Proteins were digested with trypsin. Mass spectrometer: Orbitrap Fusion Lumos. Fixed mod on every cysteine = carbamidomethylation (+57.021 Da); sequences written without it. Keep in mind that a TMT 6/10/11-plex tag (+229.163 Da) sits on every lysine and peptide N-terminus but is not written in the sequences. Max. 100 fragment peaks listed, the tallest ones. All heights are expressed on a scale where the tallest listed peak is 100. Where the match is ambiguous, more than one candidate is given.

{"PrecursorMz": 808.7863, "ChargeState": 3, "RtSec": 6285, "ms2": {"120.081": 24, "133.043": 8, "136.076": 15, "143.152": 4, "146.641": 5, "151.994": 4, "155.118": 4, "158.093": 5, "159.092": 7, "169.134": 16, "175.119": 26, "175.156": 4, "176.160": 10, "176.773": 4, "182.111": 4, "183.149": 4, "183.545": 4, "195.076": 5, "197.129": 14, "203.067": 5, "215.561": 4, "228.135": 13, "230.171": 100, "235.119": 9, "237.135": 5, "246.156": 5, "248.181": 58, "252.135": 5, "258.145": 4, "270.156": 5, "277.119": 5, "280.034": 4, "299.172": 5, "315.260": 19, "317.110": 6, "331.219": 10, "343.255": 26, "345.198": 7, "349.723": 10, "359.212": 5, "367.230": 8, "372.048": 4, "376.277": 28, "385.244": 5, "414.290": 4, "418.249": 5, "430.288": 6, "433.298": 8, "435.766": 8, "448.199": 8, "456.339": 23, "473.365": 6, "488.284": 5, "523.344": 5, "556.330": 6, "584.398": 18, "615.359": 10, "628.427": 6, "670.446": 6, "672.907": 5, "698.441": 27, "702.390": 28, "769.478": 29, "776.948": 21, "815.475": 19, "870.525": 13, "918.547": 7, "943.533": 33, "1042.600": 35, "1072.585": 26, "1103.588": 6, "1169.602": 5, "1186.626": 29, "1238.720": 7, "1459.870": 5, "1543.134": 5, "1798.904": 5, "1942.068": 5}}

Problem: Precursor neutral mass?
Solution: First m/z − 1.00728, then × 3: 2423.337 Da.

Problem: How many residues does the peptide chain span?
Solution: 21 residues in total.

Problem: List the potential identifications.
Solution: ILQNATSDNPVVQLSAVQAAR (prob. 99%)

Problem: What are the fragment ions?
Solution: tag ion at 230.171, y10+ at 1042.600, y9+ at 943.533, b5+ at 769.478, b9+ at 1186.626, y7+ at 702.390, b4+ at 698.441, b1+ at 343.255, y1+ at 175.119, b8+ at 1072.585, b2+ at 456.339, y8+ at 815.475, a1+ at 315.260, b3+ at 584.398, b6+ at 870.525, y6+ at 615.359, y12+ at 1238.720, int. SDN at 317.110, a4+ at 670.446, y2+ at 246.156, int. AVQ at 299.172, b9-NH3+ at 1169.602, y1-NH3+ at 158.093, int. SAV at 258.145

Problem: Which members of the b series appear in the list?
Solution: b1, b2, b3, b4, b5, b6, b8 and b9.

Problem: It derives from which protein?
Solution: Importin subunit alpha-4 (Kpna3, O35344), residues 76 to 96.

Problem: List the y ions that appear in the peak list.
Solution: y1, y2, y6, y7, y8, y9, y10 and y12.